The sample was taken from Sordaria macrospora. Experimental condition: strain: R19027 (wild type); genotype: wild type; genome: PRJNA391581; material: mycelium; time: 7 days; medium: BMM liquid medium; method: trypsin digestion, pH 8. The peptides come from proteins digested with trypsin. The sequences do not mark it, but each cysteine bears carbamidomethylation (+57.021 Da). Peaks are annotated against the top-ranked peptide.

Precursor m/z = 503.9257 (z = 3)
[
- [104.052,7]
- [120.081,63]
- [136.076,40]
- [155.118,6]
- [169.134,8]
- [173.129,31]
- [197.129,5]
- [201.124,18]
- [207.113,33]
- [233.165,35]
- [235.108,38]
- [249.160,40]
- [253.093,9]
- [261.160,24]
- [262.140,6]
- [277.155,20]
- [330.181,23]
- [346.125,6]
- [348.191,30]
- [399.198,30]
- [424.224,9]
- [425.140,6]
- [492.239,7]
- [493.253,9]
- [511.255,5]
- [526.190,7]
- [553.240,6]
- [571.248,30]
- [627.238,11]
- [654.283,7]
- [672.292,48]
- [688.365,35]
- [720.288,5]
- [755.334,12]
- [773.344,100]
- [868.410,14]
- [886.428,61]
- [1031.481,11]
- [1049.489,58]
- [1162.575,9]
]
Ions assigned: 120.081: Imm-F; 136.076: Imm-Y; 173.129: a2; 201.124: b2; 207.113: int SF-CO; 233.165: int FL-CO; 235.108: int SF; 249.160: int LY-CO; 253.093: int DH; 261.160: int FL; 262.140: y2; 277.155: int LY; 330.181: b3-H2O; 348.191: b3; 399.198: y3; 424.224: int FLY; 425.140: int GDHD; 511.255: int SFLY; 553.240: y5-H2O; 571.248: y5; 654.283: y6-H2O; 672.292: y6; 755.334: y7-H2O; 773.344: y7; 868.410: y8-H2O; 886.428: y8; 1031.481: y9-H2O; 1049.489: y9; 1162.575: y10
Best candidate: LSFLYLTTGDHDK
How sure: confident
Modifications: none; Theoretical neutral mass: 1508.7511 Da; Error: +2.8 ppm; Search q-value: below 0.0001; Protein match: Coatomer subunit alpha (SMACR_03535, A0A8S8ZZB5); Observed mass: 1508.755 Da